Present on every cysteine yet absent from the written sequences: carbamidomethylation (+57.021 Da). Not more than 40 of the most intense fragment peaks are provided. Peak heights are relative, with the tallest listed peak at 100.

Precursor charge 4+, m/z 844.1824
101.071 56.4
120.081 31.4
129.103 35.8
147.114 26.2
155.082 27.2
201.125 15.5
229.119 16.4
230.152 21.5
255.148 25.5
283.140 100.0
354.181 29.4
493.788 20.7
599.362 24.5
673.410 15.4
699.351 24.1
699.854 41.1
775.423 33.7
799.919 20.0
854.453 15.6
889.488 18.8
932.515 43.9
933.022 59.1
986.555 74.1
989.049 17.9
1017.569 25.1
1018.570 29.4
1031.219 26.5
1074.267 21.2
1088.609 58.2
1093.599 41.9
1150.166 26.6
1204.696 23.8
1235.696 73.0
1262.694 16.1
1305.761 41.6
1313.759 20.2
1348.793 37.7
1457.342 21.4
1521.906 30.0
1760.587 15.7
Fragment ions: y1 +K (147.114); b2 +PG (155.082); b3 +Q (283.140); b4 +A (354.181); y1-H2O (129.103); y2-H2O (230.152); a3 (255.148); imm(Q) (101.071); imm(F) (120.081)
Candidate peptides: {"PGQAEDSRVLSEQLSQQTALFAEIERNQTK": "60%", "other": "40%"}

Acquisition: Origin (species): Homo sapiens. The sample was digested using trypsin. Fragmentation: HCD.